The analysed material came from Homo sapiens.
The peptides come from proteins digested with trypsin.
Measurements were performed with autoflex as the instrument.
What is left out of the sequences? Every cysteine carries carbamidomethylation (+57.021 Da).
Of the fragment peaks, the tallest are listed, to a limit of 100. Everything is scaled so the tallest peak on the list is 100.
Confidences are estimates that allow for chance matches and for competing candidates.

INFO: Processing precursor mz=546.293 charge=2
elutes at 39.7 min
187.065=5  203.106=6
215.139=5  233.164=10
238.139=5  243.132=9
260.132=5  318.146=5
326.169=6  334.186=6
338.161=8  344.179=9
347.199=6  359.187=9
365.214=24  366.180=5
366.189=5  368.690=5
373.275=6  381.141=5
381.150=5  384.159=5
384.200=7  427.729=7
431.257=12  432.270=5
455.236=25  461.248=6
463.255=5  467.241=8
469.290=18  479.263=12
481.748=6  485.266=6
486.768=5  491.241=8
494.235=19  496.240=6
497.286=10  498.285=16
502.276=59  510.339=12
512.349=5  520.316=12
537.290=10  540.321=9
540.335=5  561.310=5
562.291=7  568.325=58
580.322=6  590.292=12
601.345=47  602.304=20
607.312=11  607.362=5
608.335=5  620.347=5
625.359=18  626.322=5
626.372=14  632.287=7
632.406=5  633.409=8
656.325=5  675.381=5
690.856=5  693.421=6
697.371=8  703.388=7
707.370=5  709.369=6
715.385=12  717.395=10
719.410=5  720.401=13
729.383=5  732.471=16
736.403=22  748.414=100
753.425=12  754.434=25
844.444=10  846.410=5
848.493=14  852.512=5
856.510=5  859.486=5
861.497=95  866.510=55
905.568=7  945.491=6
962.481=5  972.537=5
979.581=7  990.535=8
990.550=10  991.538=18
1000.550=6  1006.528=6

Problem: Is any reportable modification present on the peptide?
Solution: No reportable modification.

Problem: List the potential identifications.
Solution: TELFVHAFK
Confidence: 0.99
Also possible: none close

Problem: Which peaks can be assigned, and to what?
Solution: 203.106 [a(2)], 243.132 [y(4)-NH3^2], 326.169 [b(3)-H2O], 344.179 [b(3)], 365.214 [y(3)], 384.200 [int. FVH], 431.257 [y(7)^2], 463.255 [a(4)], 486.768 [y(8)-H2O^2], 491.241 [b(4)], 497.286 [int. LFVH], 502.276 [y(4)], 537.290 [prec-H2O^2], 601.345 [y(5)], 709.369 [b(6)-H2O], 748.414 [y(6)], 861.497 [y(7)], 945.491 [b(8)], 972.537 [y(8)-H2O], 990.535 [y(8)]